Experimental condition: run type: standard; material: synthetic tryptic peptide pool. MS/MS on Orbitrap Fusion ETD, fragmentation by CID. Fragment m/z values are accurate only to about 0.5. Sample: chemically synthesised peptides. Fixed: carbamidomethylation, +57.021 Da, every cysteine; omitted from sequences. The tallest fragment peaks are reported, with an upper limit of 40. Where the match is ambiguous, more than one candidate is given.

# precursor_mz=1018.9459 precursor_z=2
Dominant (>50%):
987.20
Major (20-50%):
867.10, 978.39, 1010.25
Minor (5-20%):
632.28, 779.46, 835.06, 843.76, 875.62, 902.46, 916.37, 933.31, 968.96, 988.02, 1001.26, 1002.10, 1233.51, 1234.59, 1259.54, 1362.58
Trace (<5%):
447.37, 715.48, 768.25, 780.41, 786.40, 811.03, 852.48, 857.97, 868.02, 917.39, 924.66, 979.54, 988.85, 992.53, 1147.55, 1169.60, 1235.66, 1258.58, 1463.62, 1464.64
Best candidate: ATDQGTTESTEHM[+15.9949]GQNVSK (confidence 99%)
Modified residues: oxidation on M13
Share of listed intensity explained: 31%
Bonds covered: 10 of 18
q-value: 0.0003
Neutral mass: 2035.877 Da
Residues whose order the peaks leave open: A1-D3, Q4-T6, S9-T10, G14-Q15, N16-V17, S18-K19
Peak identities: 447.37 y4, 632.28 y6, 779.46 y7, 916.37 y8, 1233.51 y11, 1362.58 y12, 1463.62 y13, 875.62 y16²⁺, 992.53 b10, 1258.58 b12, 902.46 b17²⁺, 786.40 b8-H2O, 1010.25 p-H2O²⁺, 780.41 y7 M+1, 917.39 y8 M+1, 1234.59 y11 M+1, 1464.64 y13 M+1